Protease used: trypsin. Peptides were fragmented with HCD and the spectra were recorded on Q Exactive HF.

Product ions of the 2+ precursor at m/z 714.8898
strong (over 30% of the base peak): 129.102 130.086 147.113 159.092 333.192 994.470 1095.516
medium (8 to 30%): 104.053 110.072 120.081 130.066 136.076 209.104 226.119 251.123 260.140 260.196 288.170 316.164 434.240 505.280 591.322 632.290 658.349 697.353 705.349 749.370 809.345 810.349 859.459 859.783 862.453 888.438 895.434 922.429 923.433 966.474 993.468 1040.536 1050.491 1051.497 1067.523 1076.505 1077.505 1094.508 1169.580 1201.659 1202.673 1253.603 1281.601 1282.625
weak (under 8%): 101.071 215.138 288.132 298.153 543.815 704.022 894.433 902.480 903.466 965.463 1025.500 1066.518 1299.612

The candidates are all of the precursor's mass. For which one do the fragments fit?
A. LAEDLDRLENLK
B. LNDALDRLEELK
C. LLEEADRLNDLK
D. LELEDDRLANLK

Answer: B
Number of matched b and y ions: 4 for A, 8 for B, 4 for C and 4 for D.

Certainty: 99%
Annotated peaks: 147.113 = y1; 260.196 = y2; 902.480 = y7; 543.815 = y9(2+); 1201.659 = y10; 658.349 = y11(2+); 1040.536 = b9; 1169.580 = b10; 129.102 = y1-H2O; 130.086 = y1-NH3; 1202.673 = y10 13C
Probably co-isolated: MDRQMFLATWK [z=2] - 333.192 = y2; 434.240 = y3; 505.280 = y4; 809.345 = b6; 922.429 = b7; 993.468 = b8; 1094.508 = b9